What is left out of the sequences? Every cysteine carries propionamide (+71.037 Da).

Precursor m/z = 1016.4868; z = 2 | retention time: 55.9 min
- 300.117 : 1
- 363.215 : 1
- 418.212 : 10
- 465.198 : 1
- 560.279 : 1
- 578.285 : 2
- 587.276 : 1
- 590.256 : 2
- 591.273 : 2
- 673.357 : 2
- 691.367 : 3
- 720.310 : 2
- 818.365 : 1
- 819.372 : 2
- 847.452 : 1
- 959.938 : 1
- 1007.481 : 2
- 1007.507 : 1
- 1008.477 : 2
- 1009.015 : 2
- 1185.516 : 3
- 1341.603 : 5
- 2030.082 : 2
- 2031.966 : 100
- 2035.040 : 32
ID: LFTSELGVTEHVEGDPCK, good, 90%
Modifications: only the fixed ones | Chemical formula: C88H138N22O31S | Calculated mass: 2030.9619 Da | Error: -1.4 ppm | Share of listed intensity explained: 74% | Bond coverage: 7 of 17 | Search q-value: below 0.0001 | Measured neutral mass: 2030.959 Da
Peak assignments:
- 300.117 : 1 (?)
- 363.215 : 1 (?)
- 418.212 : 10 (y3)
- 465.198 : 1 (?)
- 560.279 : 1 (b5-H2O)
- 578.285 : 2 (b5)
- 587.276 : 1 (?)
- 590.256 : 2 (y5)
- 591.273 : 2 (?)
- 673.357 : 2 (b6-H2O)
- 691.367 : 3 (b6)
- 720.310 : 2 (?)
- 818.365 : 1 (y7)
- 819.372 : 2 (?)
- 847.452 : 1 (b8)
- 959.938 : 1 (y17++)
- 1007.481 : 2 (parent-H2O++)
- 1007.507 : 1 (?)
- 1008.477 : 2 (?)
- 1009.015 : 2 (?)
- 1185.516 : 3 (y10)
- 1341.603 : 5 (y12)
- 2030.082 : 2 (?)
- 2031.966 : 100 (parent)
- 2035.040 : 32 (?)

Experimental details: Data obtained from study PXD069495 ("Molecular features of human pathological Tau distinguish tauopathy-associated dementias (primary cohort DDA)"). Origin (species): Homo sapiens. Sample details: material: cerebral cortex; clinical group: chronic traumatic encephalopathy; extract: sarkosyl-insoluble fraction. The proteins had been digested by trypsin. The instrument used was timsTOF Pro.